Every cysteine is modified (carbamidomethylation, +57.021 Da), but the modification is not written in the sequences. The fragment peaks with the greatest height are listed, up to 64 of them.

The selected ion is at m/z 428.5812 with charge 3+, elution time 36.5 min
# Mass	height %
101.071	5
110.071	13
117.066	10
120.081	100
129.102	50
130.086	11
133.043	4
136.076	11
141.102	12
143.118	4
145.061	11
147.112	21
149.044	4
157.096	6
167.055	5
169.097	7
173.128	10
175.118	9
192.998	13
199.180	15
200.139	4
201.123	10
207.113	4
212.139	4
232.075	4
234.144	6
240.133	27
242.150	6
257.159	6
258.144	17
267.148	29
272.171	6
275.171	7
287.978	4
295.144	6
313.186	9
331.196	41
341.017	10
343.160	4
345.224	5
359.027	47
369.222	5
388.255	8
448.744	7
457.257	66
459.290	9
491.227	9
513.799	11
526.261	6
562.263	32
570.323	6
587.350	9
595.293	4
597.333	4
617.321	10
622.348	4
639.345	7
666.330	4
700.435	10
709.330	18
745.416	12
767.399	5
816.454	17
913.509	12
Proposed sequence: GSLLPAKNDIQK - very strong
Modifications: none
Chemical formula: C56H98N16O18
Calculated monoisotopic mass: 1282.7245 Da
Explained intensity: 38%
Bond coverage: 9 of 11
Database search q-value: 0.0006
Order not shown by the fragments: G1-S2, N8-D9
Marked peaks:
mz,ion
101.071,immonium Q
117.066,a2
129.102,y1-H2O
130.086,y1-NH3
145.061,b2
147.112,y1
240.133,b3-H2O
257.159,y2-H2O
258.144,b3
275.171,y2
343.160,int(NDI)
388.255,y3
448.744,b9++
457.257,y8++
513.799,y9++
526.261,int(PAKND)
617.321,y5
639.345,int(PAKNDI)
745.416,y6
816.454,y7
913.509,y8

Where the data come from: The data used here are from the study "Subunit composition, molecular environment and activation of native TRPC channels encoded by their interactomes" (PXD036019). Organisms in this study: Mus musculus and Rattus norvegicus. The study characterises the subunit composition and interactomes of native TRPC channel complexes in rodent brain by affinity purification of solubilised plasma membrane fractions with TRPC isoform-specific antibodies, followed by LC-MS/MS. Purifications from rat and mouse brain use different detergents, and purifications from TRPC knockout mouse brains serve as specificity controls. Conditions of this sample: material: brain plasma membrane-enriched fraction; genotype: TRPC1 knockout; treatment: affinity purification with anti-TRPC1 antibodies (1A+1B); extract: solubilised in ComplexioLyte CL-91. The proteins had been digested by trypsin.